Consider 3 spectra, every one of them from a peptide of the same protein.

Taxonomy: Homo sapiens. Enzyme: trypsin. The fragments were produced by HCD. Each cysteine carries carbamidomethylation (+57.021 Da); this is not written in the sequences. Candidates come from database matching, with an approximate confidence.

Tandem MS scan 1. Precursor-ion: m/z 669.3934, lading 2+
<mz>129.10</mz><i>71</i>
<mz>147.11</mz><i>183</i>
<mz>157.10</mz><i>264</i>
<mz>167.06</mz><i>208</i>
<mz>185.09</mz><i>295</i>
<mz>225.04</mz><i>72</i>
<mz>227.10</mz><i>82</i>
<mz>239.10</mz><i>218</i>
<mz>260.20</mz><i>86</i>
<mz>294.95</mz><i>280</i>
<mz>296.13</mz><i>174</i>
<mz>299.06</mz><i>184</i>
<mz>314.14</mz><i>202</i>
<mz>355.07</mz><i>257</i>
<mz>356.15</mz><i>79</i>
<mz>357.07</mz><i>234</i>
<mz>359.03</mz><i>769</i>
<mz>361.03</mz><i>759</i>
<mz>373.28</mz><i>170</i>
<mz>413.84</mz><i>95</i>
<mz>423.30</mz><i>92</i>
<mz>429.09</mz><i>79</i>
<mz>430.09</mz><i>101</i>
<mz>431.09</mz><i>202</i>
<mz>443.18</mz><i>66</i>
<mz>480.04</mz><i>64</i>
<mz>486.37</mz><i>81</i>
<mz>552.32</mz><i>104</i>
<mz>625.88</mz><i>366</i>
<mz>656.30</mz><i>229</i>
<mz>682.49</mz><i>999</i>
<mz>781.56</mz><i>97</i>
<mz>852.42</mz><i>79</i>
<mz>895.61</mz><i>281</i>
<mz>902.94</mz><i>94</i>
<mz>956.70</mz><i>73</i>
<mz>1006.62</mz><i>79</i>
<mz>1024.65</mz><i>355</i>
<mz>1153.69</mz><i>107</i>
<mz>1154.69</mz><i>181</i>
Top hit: SPEQ(deam)NVPVILLK
Reliability: 99%
Peak identities: 147.11 y(1) | 260.20 y(2) | 373.28 y(3) | 486.37 y(4) | 682.49 y(6) | 781.56 y(7) | 895.61 y(8) | 1024.65 y(9) | 1153.69 y(10) | 625.88 y(11)^2 | 185.09 b(2) | 314.14 b(3) | 443.18 b(4) | 656.30 b(6) | 852.42 b(8) | 129.10 y(1)-H2O | 296.13 b(3)-H2O | 157.10 a(2) | 227.10 int PE | 356.15 int PEQ(deam) | 423.30 int PVIL

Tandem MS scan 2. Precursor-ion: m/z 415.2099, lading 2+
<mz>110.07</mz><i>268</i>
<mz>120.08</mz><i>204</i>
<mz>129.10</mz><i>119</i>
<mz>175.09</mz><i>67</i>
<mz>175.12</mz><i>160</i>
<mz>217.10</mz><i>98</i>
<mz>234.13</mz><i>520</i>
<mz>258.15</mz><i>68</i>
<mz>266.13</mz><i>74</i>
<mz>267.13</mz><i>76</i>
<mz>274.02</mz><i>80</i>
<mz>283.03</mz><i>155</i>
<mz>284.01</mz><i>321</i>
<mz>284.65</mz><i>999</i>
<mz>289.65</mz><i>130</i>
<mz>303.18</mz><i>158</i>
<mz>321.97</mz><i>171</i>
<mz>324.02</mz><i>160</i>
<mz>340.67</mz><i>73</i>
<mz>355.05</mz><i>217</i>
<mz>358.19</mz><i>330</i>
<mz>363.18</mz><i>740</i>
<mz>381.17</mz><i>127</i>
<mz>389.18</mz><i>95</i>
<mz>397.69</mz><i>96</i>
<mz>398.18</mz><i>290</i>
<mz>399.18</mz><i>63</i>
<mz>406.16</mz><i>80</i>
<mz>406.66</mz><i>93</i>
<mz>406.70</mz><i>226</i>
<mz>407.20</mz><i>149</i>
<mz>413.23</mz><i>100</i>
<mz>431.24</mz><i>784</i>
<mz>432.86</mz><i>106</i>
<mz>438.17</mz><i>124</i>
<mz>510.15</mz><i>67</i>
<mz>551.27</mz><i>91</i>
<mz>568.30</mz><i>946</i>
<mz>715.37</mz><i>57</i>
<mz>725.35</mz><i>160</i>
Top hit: NFHQQR
Reliability: 99%
Peak identities: 175.12 y(1) | 303.18 y(2) | 431.24 y(3) | 568.30 y(4) | 284.65 y(4)^2 | 715.37 y(5) | 358.19 y(5)^2 | 399.18 b(3) | 413.23 y(3)-H2O | 551.27 y(4)-NH3 | 381.17 b(3)-H2O | 234.13 a(2) | 266.13 int HQ | 110.07 imm(H) | 120.08 imm(F)

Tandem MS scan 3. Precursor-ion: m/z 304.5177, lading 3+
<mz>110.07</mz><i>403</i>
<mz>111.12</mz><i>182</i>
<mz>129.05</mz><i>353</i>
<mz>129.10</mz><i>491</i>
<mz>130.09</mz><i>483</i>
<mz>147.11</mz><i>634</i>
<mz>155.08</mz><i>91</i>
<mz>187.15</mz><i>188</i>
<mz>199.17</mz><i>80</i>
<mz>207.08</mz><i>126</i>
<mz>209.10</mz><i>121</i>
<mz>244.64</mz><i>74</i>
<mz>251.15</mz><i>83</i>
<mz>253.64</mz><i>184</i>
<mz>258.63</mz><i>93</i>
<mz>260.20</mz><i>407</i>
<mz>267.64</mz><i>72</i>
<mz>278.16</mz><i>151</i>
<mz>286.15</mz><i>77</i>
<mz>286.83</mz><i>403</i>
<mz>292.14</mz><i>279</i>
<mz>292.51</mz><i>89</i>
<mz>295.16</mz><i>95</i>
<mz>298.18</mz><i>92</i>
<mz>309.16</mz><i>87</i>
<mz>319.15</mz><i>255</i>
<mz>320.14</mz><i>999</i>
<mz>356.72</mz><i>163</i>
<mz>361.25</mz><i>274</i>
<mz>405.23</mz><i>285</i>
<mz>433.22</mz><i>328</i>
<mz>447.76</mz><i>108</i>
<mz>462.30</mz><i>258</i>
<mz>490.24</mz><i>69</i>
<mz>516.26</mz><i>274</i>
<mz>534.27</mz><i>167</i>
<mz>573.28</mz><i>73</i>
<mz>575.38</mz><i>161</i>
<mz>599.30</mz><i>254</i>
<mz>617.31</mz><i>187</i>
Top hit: QAHLTTLK
Reliability: 99%
Peak identities: 147.11 y(1) | 260.20 y(2) | 361.25 y(3) | 462.30 y(4) | 575.38 y(5) | 356.72 y(6)^2 | 129.10 y(1)-H2O | 130.09 y(1)-NH3 | 319.15 b(3)-H2O | 320.14 b(3)-NH3 | 433.22 b(4)-NH3 | 534.27 b(5)-NH3 | 267.64 b(5)-NH3^2 | 209.10 int AH | 251.15 int HL | 110.07 imm(H)

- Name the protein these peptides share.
  IQ calmodulin-binding motif-containing protein 1 (IQCB1, Q15051).

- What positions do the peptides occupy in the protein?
  SPEQNVPVILLK (20-31), NFHQQR (406-411), QAHLTTLK (551-558).

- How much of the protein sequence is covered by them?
  4% coverage, from 26 of 598 residues.